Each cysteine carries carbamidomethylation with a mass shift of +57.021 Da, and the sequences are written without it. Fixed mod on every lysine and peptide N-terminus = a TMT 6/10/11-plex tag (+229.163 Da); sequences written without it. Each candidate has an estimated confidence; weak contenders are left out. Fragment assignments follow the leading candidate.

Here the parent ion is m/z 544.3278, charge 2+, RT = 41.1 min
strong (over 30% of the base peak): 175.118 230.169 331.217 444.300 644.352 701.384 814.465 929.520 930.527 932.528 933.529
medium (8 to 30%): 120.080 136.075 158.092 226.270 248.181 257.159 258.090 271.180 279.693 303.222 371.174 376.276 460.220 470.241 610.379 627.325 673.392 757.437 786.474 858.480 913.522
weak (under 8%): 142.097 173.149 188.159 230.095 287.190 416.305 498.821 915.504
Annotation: y1 +R 175.118, y5 644.352, y6 +L 757.437, b1 +T 331.217, b2 +L 444.300, b4 +PC 701.384, b5 +L 814.465, y1-NH3 158.092, y2-NH3 257.159, y5-NH3 627.325, a1 303.222, a2 416.305, a4 673.392, a5 786.474, int. PC-CO 230.095, int. PC 258.090, int. LPC 371.174, int. PCLV 470.241, cleaved tag 230.169
Likeliest peptide: TLPCLVR
Estimated probability: 0.99
Other contenders: none
Modified residues: only the fixed ones | Chemical formula: C45[13C]4H87N12[15N]O12S | Calculated monoisotopic mass: 1086.6422 Da | Error: -1.1 ppm | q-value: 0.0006 | Organism: Homo sapiens | Measured neutral mass: 1086.641 Da

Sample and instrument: The sample material stems from Homo sapiens. Proteins were proteolysed with trypsin. Measured on Orbitrap Fusion (HCD).